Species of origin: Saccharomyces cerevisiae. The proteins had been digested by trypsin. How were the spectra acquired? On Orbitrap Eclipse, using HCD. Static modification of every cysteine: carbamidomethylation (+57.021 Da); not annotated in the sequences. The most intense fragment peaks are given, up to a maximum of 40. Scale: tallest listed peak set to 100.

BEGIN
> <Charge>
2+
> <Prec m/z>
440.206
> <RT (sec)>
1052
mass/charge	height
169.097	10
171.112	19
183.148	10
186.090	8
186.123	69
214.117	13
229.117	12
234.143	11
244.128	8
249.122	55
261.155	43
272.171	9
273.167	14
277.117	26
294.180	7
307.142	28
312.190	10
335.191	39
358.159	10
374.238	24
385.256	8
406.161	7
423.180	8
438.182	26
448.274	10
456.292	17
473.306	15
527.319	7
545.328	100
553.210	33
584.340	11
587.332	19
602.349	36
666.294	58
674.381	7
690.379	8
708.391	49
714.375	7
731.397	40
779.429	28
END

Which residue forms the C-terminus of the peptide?
Lysine [K].

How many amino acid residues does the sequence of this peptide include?
Its length is 7 residues.

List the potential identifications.
NVIDMCK
How sure: probable
Lower-ranked matches: n/a

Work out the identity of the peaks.
- 186.123: a2
- 214.117: b2
- 307.142: y2
- 438.182: y3
- 553.210: y4
- 666.294: y5
Probable co-eluting peptide: VAYPITSK/2 at m/z 439.75, with b2 171.112, y2 234.143, y3 335.191, y4 448.274, y5 545.328, y6 708.391, y7 779.429